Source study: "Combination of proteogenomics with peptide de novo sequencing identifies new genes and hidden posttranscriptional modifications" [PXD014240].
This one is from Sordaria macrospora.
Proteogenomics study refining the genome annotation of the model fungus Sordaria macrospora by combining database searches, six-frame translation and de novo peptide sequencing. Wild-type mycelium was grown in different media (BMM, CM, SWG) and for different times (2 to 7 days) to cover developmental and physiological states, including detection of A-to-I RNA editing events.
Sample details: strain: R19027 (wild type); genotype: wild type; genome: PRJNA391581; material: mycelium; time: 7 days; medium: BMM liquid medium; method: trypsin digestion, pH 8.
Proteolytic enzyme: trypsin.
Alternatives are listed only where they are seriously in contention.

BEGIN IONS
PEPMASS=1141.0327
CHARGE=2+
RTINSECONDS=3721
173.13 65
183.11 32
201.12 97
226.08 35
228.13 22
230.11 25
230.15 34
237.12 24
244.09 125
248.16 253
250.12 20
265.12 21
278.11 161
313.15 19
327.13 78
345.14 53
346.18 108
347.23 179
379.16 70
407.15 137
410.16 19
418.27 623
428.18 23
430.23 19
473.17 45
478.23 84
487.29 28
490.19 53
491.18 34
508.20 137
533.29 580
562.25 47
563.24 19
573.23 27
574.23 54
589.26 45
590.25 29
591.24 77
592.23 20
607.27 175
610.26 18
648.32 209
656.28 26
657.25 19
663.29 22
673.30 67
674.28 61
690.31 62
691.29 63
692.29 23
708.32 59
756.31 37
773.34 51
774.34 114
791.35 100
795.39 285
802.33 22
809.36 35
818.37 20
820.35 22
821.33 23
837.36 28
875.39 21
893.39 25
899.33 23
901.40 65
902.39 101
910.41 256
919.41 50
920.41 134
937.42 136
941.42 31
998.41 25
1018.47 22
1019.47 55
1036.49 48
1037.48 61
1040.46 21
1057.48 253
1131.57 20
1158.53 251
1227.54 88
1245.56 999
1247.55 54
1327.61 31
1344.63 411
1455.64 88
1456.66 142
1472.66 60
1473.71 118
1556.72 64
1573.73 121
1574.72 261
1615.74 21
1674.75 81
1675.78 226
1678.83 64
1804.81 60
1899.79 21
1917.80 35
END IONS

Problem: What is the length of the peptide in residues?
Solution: Number of residues: 20.

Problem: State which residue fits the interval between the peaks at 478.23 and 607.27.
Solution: Gap 129.04: glutamate (E), residue mass 129.04.

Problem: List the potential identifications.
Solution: VTYNETTQVSTFDFDN[+0.9840]AVTK
How sure: 0.99
Close rivals: none found

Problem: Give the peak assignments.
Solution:
- 173.13: a2+
- 183.11: b2-H2O+
- 201.12: b2+
- 226.08: internal NE-H2O
- 228.13: internal QV
- 230.11: internal TQ
- 230.15: y2-H2O+
- 237.12: internal TY-CO
- 244.09: internal NE
- 248.16: y2+
- 250.12: internal YN-CO
- 265.12: internal TY
- 278.11: internal YN
- 327.13: internal NET-H2O
- 345.14: internal NET
- 346.18: b3-H2O+
- 347.23: y3+
- 379.16: internal TYN
- 407.15: internal YNE
- 418.27: y4+
- 430.23: internal TTQV
- 478.23: b4+
- 508.20: internal TYNE
- 533.29: y5+
- 589.26: b5-H2O+
- 590.25: b5-NH3+
- 607.27: b5+
- 648.32: y6+
- 690.31: b6-H2O+
- 691.29: b6-NH3+
- 708.32: b6+
- 791.35: b7-H2O+
- 795.39: y7+
- 809.36: b7+
- 893.39: y8-NH3+
- 910.41: y8+
- 919.41: b8-H2O+
- 920.41: b8-NH3+
- 937.42: b8+
- 1018.47: b9-H2O+
- 1019.47: b9-NH3+
- 1036.49: b9+
- 1040.46: y9-NH3+
- 1057.48: y9+
- 1158.53: y10+
- 1227.54: y11-H2O+
- 1245.56: y11+
- 1327.61: y12-NH3+
- 1344.63: y12+
- 1455.64: y13-NH3+
- 1556.72: y14-NH3+
- 1573.73: y14+
- 1615.74: b14-H2O+
- 1917.80: b17-NH3+

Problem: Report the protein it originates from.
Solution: Aminopeptidase (SMACR_00380, A0A8S8ZP02), residues 182 to 201.

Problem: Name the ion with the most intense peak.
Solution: The peak at m/z 1245.56 is the ion y11+, which here means the last 11 residues (STFDFDNAVTK), charge 1+.

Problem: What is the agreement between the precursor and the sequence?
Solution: With a calculated m/z of 1141.0290, the error comes to +3.3 ppm.

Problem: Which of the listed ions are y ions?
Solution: y2, y3, y4, y5, y6, y7, y8, y9, y10, y11, y12 and y14.